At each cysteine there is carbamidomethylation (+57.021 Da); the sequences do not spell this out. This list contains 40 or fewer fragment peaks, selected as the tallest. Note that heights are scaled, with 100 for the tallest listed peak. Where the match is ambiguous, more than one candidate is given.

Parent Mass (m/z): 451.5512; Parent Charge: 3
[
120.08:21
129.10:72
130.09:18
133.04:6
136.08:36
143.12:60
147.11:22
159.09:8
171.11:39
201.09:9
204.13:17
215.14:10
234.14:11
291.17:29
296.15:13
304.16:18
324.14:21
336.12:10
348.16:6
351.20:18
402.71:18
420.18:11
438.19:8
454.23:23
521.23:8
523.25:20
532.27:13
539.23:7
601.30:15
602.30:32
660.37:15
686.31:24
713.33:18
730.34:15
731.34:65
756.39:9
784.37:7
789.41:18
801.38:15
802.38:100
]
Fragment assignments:
m/z 120.08: immonium F
m/z 129.10: y1-H2O
m/z 130.09: y1-NH3
m/z 136.08: immonium Y
m/z 147.11: y1
m/z 159.09: immonium W
m/z 204.13: y2
m/z 296.15: a2
m/z 324.14: b2
m/z 336.12: int. YGD
m/z 351.20: y3
m/z 420.18: b3-H2O
m/z 438.19: b3
m/z 521.23: b4-H2O
m/z 523.25: y5
m/z 539.23: b4
m/z 686.31: y6
Call: HWNTKYGDFGK (confident, 99%)
Formula: C63H85N17O17
Calculated monoisotopic mass: 1351.6309 Da
Precursor error: +0.6 ppm
Bonds covered: 8 of 10
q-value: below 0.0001
Protein: Carbonic anhydrase 2 (CA2, P00918)
Location: 122-132
Observed mass: 1351.632 Da
Order taken from the database: H1-W2, G7-D8

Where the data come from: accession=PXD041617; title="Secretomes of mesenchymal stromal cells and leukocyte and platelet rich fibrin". The sample analysed here came from Homo sapiens. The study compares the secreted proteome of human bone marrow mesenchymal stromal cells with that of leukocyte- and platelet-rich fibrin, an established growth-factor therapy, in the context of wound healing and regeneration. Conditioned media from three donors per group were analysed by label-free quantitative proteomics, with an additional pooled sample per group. Experimental condition: material: L-PRF conditioned medium; extract: conditioned medium, 3 kDa ultrafiltration. Proteolytic enzyme: trypsin. Instrument: LTQ Orbitrap Elite (fragmentation by HCD).